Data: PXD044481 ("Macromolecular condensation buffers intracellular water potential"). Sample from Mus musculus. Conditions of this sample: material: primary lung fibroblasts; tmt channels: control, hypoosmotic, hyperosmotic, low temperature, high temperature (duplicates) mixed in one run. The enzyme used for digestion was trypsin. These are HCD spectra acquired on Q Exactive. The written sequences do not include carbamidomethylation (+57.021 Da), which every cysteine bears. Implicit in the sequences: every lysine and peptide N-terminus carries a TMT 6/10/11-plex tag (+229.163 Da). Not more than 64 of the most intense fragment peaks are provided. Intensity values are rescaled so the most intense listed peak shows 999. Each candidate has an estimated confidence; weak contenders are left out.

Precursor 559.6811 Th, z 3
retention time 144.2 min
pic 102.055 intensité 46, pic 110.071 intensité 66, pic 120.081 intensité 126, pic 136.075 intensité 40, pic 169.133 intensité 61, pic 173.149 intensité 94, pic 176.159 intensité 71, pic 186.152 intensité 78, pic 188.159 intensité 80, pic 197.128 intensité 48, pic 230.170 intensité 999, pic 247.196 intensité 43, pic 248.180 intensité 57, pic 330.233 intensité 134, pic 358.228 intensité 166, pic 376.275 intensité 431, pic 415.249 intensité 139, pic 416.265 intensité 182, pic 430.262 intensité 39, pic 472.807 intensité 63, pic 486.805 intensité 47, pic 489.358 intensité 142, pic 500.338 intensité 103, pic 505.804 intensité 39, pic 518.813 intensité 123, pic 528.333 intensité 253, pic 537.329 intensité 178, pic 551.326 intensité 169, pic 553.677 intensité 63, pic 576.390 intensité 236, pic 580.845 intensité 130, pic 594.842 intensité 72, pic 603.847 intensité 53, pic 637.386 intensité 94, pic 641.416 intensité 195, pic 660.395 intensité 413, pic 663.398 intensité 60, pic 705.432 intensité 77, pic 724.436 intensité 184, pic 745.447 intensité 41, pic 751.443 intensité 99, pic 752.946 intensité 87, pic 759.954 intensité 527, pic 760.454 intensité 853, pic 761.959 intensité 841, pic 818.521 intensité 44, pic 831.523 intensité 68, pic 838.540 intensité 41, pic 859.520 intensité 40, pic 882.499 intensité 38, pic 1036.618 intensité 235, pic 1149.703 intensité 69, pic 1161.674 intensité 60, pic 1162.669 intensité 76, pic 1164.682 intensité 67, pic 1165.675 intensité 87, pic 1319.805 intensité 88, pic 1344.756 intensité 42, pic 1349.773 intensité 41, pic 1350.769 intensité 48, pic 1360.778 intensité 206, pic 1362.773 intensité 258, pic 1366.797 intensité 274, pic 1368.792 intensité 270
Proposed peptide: unassigned